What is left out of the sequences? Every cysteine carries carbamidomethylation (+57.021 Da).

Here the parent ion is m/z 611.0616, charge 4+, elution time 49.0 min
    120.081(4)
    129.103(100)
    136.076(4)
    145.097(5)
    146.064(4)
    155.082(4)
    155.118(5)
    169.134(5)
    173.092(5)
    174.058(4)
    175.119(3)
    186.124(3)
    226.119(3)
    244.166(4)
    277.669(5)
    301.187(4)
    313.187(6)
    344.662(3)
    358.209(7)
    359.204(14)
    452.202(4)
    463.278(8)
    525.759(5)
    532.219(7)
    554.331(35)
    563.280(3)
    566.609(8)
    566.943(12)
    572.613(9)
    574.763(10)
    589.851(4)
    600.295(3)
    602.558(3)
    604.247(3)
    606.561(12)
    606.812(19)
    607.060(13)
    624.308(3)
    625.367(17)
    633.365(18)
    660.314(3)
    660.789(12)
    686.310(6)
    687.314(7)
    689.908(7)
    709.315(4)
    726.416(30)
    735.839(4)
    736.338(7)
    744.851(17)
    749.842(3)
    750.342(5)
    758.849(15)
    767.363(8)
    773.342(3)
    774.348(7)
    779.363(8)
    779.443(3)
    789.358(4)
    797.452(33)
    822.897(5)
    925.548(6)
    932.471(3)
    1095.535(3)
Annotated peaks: 129.10 [y1-H2O]; 145.10 [internal AT-CO]; 146.06 [a1]; 155.08 [internal GP]; 173.09 [internal AT]; 174.06 [b1]; 244.17 [y2]; 277.67 [y6^2+]; 301.19 [y3]; 313.19 [y7^2+]; 358.21 [y4]; 452.20 [b7^2+]; 463.28 [y10^2+]; 532.22 [b4]; 554.33 [y6]; 572.61 [b15^3+]; 589.85 [y13^2+]; 606.56 [prec-H2O^4+]; 606.81 [prec-NH3^4+]; 607.06 [prec-NH3^4+ M+1]; 625.37 [y7]; 633.37 [y14^2+]; 660.31 [b5]; 660.79 [b11^2+]; 689.91 [y15^2+]; 709.32 [b12^2+]; 726.42 [y8]; 749.84 [b13-H2O^2+]; 750.34 [b13-NH3^2+]; 758.85 [b13^2+]; 779.44 [y9-H2O]; 789.36 [b6]; 797.45 [y9]; 822.90 [b14^2+]; 925.55 [y10]
Likeliest peptide: [Acetyl]-MDRSKENCISGPVKATAPVGGPK
Match confidence: 99%
Modifications: acetylation on the N-terminus
Chemical formula: C102H173N31O34S2
Calculated monoisotopic mass: 2440.2203 Da
Precursor error: -1.2 ppm
Source protein: Aurora kinase A (AURKA, O14965)
Residues: 1-23
Organism: Homo sapiens
Measured neutral mass: 2440.217 Da
Stretches of unproven order: D2-S4, P18-V19, P22-K23
Probable second peptide in the scan: SGKYDLDFKSPDDPSR (3+, m/z 609.62): 175.12 [y1]; 359.20 [y3]; 686.31 [y6]; 773.34 [y7]; 779.36 [b7]

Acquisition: Taxonomy: Homo sapiens. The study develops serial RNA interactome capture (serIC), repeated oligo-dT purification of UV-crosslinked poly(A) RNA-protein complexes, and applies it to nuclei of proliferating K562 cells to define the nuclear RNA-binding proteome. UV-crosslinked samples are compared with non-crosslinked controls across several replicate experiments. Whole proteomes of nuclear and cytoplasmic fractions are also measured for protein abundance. Digested with trypsin. Fragmentation type: HCD.